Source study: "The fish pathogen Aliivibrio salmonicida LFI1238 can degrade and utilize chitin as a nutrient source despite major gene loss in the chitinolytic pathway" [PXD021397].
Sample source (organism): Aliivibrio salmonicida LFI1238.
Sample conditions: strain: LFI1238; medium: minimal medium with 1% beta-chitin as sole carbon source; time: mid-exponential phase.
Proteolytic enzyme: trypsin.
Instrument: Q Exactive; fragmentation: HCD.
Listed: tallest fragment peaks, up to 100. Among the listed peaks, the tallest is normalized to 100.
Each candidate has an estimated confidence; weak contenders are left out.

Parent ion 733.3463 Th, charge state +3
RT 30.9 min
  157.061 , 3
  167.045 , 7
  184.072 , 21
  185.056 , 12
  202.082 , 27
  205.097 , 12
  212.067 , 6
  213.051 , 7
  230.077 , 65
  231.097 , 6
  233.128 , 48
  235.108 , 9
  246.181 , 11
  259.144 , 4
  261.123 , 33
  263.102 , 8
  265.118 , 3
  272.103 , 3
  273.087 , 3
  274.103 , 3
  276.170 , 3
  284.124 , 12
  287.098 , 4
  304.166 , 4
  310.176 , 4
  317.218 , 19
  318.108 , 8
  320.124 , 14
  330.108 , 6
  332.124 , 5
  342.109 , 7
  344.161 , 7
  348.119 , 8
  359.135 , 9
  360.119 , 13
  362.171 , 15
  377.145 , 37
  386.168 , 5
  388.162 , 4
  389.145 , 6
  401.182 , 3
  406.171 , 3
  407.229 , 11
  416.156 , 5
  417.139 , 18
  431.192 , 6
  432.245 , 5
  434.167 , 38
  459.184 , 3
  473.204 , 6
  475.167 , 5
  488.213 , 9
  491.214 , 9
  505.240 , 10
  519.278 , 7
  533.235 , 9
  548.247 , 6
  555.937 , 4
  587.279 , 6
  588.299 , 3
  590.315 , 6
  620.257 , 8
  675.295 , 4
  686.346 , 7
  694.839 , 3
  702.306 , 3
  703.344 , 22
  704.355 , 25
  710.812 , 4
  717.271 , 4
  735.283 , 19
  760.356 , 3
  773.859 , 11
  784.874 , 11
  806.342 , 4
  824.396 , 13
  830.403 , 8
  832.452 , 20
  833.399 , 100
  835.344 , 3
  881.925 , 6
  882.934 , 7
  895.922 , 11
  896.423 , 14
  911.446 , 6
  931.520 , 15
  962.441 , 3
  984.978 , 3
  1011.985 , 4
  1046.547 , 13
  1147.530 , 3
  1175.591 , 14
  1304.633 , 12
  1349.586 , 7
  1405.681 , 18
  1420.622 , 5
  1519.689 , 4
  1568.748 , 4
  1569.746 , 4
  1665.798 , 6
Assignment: NDFGVPYTEEDVKNASDAVK (0.99)
Calculated monoisotopic mass: 2197.0175 Da; Bond coverage: 17 of 19; From protein: Mono-heme cytochrome c (fixO, B6ELT1); Position in protein: 164-183; Species: Aliivibrio salmonicida; Measured neutral mass: 2197.017 Da; Stretches of unproven order: N1-D2, V19-K20
Ion assignments:
ion	m/z
a2	202.082
int. FG	205.097
b2-H2O	212.067
b2-NH3	213.051
b2	230.077
int. TE	231.097
int. PY-CO	233.128
int. DF-CO	235.108
y2	246.181
int. PY	261.123
int. DF	263.102
int. YT	265.118
int. ASD	274.103
int. FGV	304.166
y3	317.218
int. DFG	320.124
int. PYT-H2O	344.161
b3-H2O	359.135
b3-NH3	360.119
int. PYT	362.171
b3	377.145
a4	406.171
b4-H2O	416.156
b4-NH3	417.139
y4	432.245
b4	434.167
int. TEED	475.167
int. PYTE	491.214
a5	505.240
y5	519.278
b5	533.235
y11++	588.299
y6	590.315
int. PYTEE	620.257
y7-H2O	686.346
y13++	703.344
y7	704.355
int. PYTEED	735.283
y14++	784.874
y15-H2O++	824.396
y8	832.452
y15++	833.399
y16++	882.934
y17++	911.446
y9	931.520
y18++	984.978
y10	1046.547
y11	1175.591
y12	1304.633
y13	1405.681
y14	1568.748
y14 M+1	1569.746
y15	1665.798